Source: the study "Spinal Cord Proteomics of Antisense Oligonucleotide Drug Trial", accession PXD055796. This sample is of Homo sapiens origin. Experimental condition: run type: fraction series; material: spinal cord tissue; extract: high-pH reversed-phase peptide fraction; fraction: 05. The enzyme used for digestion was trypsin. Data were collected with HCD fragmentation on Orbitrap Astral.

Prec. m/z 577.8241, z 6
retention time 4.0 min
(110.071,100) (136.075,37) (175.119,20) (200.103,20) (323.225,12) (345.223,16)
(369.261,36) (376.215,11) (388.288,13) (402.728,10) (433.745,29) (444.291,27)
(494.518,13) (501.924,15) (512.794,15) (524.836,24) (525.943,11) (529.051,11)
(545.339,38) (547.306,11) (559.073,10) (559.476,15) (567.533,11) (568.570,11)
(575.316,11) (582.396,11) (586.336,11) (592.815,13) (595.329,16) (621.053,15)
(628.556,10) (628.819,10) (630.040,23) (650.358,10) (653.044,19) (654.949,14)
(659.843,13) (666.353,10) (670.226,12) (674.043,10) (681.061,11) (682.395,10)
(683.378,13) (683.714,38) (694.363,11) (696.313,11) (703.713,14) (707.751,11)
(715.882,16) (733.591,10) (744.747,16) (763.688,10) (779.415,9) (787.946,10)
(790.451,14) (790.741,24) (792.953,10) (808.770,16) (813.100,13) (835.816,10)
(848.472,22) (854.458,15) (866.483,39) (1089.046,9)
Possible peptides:
1. [+304.2071]-K[+304.2071]PVDEYK[+304.2071]DC[+57.0215]HLAQVPSHTVVAR, firm
Modifications: a TMTpro tag on the N-terminus, a TMTpro tag on K1, a TMTpro tag on K7 and carbamidomethylation on C9
Precursor mass error: -1.8 ppm
Matched intensity: 45%
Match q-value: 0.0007
Source protein: Serotransferrin (TF, P02787)
Residues: 252-273
Fragment annotation:
immonium H	110.071
y(8)	866.483
y(5)	545.339
immonium Y	136.075
b(1)++	369.261
y(8)++	433.745
y(4)	444.291
b(4)++	524.836
b(8)+++	630.040
y(8)-H2O	848.472
internal AQ	200.103
y(1)	175.119
y(3)	345.223
b(12)+++	790.451
b(9)+++	683.378
y(10)++	547.306
y(7)-H2O++	376.215
y(6)	682.395